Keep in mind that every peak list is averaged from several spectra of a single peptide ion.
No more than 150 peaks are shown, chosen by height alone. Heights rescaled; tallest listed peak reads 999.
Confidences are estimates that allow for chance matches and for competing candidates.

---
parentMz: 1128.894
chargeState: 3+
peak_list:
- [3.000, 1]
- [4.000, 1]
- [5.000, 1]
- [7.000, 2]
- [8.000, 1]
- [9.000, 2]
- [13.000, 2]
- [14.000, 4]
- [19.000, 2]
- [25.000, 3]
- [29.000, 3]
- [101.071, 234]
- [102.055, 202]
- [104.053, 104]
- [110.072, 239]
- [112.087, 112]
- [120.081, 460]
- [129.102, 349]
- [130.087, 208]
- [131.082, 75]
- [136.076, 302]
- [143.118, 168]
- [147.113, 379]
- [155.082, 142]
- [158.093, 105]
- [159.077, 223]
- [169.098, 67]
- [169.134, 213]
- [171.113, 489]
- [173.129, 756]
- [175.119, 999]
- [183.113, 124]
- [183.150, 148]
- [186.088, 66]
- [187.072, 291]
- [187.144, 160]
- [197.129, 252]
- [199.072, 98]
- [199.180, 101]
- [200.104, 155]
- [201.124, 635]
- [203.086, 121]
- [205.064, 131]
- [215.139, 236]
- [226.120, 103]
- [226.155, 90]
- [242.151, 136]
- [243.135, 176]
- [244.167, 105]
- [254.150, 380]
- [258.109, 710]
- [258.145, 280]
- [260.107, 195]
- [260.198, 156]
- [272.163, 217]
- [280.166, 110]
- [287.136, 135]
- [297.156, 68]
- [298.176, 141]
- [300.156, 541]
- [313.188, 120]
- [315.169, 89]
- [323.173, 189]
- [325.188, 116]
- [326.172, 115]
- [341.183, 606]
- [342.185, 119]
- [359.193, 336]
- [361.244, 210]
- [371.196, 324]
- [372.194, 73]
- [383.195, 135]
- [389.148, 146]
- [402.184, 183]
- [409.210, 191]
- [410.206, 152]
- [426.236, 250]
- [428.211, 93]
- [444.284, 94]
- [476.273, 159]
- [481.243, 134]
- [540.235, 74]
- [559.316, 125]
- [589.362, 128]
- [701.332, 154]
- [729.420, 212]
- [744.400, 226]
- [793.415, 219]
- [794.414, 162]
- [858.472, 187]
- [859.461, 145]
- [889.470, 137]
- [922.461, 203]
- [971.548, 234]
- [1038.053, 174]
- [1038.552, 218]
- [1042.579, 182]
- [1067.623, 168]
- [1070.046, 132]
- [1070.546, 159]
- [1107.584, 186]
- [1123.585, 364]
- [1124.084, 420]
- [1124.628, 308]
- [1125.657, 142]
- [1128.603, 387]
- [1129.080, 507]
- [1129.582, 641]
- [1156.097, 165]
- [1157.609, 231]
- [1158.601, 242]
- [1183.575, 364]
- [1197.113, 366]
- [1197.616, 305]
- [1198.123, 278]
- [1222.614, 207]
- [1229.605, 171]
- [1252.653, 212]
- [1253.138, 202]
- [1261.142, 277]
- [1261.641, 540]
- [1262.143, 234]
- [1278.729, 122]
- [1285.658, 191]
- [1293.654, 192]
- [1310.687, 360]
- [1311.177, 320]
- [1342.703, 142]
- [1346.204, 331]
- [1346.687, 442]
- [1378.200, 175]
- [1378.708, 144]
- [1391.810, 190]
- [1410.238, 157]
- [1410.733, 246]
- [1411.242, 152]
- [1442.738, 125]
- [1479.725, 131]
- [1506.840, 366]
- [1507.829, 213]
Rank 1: LGEAMQAVQFGNPAERN(deam)DIAM(ox)GPLINAAALER - 0.80
Explained peaks: 175.119: y(1) | 559.316: y(5) | 280.166: y(5) 2+ | 744.400: y(7) | 1067.623: y(10) | 1124.628: y(11) | 1342.703: y(13) | 1070.046: y(20) 2+ | 171.113: b(2) | 300.156: b(3) | 371.196: b(4) | 701.332: b(7) | 158.093: y(1)-NH3 | 287.136: y(2)-NH3 | 1278.729: y(13)-CH4SO | 1391.810: y(14)-CH4SO | 1506.840: y(15)-CH4SO | 1038.053: y(20)-CH4SO 2+ | 143.118: a(2) | 272.163: a(3) | 258.109: int GEA | 389.148: int GEAM | 402.184: int AMQA | 101.071: immonium Q | 102.055: immonium E | 104.053: immonium M | 112.087: immonium R-NH3 | 120.081: immonium F | 372.194: b(4) 13C | 1038.552: y(20)-CH4SO 2+ 13C | 1070.546: y(20) 2+ 13C | 1507.829: y(15)-CH4SO 13C

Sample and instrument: Sampled organism(s): Escherichia coli. Acquired with HCD fragmentation.